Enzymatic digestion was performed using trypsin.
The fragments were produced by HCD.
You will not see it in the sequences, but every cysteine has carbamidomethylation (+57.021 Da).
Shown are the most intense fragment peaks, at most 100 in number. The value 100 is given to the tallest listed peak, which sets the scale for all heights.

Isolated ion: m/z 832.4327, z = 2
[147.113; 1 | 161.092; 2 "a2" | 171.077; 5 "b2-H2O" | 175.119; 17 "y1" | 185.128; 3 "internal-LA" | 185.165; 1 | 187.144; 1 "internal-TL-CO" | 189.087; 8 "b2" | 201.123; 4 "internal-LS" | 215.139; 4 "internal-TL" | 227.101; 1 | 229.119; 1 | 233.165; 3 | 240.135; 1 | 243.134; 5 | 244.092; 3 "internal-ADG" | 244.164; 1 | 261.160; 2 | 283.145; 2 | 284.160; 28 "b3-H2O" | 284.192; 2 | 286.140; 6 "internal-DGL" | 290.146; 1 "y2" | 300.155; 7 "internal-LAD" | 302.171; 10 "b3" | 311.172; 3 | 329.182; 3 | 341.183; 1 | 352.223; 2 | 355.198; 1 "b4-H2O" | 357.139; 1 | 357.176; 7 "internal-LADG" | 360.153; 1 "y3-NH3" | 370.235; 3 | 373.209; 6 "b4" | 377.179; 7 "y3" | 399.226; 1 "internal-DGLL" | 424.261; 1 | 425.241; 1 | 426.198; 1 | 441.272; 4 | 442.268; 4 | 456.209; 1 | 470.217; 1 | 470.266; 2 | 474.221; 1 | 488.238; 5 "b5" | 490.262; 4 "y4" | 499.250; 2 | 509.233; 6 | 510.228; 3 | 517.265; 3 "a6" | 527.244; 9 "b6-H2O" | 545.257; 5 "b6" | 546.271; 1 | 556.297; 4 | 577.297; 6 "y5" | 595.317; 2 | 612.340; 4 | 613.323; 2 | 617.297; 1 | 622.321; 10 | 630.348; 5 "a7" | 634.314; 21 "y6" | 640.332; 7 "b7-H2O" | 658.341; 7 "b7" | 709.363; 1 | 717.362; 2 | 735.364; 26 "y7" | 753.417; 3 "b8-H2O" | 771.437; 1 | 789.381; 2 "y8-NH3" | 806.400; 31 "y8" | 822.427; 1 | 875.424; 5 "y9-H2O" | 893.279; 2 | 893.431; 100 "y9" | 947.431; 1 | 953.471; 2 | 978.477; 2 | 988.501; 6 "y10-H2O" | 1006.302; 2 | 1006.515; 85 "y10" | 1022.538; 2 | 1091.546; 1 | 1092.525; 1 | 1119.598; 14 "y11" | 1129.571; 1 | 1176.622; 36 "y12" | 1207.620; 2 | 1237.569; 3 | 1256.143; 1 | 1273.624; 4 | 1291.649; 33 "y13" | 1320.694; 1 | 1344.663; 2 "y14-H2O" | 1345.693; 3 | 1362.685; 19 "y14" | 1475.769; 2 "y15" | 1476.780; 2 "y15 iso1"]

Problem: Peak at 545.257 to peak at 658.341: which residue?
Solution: Difference 113.084, in line with leucine or isoleucine (L/I) (residue mass 113.084).

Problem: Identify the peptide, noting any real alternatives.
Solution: STLADGLLSATGSLSDR 99%

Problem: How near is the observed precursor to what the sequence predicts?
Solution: The m/z should be 832.4285 in theory, so the error is +5.0 ppm.

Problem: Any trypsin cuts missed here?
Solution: No site was missed.

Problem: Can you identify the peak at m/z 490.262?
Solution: The signal at m/z 490.262 corresponds to y4, namely the last 4 residues (LSDR), charge 1+.

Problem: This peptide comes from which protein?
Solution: Elongation factor 4 (lepA, P60930, Bdellovibrio bacteriovorus), residues 20 to 36.